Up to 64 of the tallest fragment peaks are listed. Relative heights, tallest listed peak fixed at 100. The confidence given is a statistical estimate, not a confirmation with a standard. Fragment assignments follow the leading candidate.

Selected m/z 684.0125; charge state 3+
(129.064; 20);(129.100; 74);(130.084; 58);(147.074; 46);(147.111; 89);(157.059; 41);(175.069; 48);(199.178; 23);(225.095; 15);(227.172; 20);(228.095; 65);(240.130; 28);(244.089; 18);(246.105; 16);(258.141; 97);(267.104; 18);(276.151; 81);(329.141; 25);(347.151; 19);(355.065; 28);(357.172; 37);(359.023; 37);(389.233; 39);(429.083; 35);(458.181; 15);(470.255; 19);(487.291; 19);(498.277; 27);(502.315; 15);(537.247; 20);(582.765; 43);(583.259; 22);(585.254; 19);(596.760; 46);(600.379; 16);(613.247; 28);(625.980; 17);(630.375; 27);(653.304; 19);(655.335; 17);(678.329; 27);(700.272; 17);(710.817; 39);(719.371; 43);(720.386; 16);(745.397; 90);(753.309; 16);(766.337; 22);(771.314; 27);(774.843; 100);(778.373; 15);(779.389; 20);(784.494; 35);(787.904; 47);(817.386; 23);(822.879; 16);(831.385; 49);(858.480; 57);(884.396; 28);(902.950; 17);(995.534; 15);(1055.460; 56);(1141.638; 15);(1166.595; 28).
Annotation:
147.11,y1 +K
276.15,y2 +E
389.23,y3 +I
502.32,y4 +L
630.38,y5 +Q
745.40,y6 +D
858.48,y7 +I
995.53,y8 +H
498.28,y8 2+
1166.60,y10 +GN
719.37,y13 2+ +SAI
787.90,y14 2+ +H
902.95,y16 2+ +TE
625.98,y17 3+ +A
175.07,b2 +SS
246.11,b3 +A
347.15,b4 +T
613.25,b6 +EH
700.27,b7 +S
771.31,b8 +A
884.40,b9 +I
1055.46,b11 +GN
596.76,b12 2+ +H
653.30,b13 2+ +I
710.82,b14 2+ +D
774.84,b15 2+ +Q
831.39,b16 2+ +L
129.10,y1-H2O
130.08,y1-NH3
258.14,y2-H2O
779.39,y14-NH3 2+
157.06,b2-H2O
228.10,b3-H2O
329.14,b4-H2O
458.18,b5-H2O
753.31,b8-H2O
766.34,b15-NH3 2+
822.88,b16-NH3 2+
147.07,a2
585.25,a6
678.33,precursor-NH3 3+
199.18,LI-CO internal
225.10,HS internal
227.17,LI internal
244.09,DQ internal
267.10,EH internal
357.17,IDQ internal
470.26,IDQL internal
Best hit: SSATEHSAIGNHIDQLIEK (confidence 0.99)
Modified residues: none; Precursor mass error: +1.4 ppm; Bond coverage: 16 of 18; Peptide ends: one end was not made by the enzyme; Order not fixed by the main ion series: G10-N11

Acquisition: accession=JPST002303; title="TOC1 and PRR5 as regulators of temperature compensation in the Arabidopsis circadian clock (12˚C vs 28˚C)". Taxon: Arabidopsis thaliana. The protein sample was treated with trypsin for digestion. Data were collected with HCD fragmentation on Orbitrap Exploris 480.